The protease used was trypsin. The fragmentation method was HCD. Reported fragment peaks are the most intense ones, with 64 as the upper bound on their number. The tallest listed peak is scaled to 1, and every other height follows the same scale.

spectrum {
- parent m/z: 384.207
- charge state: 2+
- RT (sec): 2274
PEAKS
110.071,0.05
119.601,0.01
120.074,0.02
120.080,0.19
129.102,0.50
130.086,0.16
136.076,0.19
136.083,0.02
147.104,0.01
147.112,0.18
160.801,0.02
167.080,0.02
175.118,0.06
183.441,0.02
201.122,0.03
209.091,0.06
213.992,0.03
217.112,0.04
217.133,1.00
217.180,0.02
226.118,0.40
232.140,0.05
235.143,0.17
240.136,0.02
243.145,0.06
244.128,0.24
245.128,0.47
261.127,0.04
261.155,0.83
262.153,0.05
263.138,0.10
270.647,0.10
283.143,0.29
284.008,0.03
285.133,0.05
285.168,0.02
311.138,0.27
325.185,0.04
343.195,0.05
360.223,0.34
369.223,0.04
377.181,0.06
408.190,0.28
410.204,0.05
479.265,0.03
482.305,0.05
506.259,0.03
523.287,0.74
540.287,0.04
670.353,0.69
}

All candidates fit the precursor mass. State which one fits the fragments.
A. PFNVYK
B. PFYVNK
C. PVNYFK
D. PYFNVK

Best fit: B

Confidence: 99%
Interpreted peaks:
| m/z | ion |
|---|---|
| 147.112 | y_1 |
| 261.155 | y_2 |
| 360.223 | y_3 |
| 523.287 | y_4 |
| 670.353 | y_5 |
| 245.128 | b_2 |
| 408.190 | b_3 |
| 129.102 | y_1-H2O |
| 130.086 | y_1-NH3 |
| 243.145 | y_2-H2O |
| 244.128 | y_2-NH3 |
| 343.195 | y_3-NH3 |
| 506.259 | y_4-NH3 |
| 217.133 | a_2 |
| 235.143 | int. YV-CO |
| 263.138 | int. YV |
| 283.143 | int. FY-CO |
| 311.138 | int. FY |
| 377.181 | int. YVN |
| 410.204 | int. FYV |
| 120.080 | imm F |
| 136.076 | imm Y |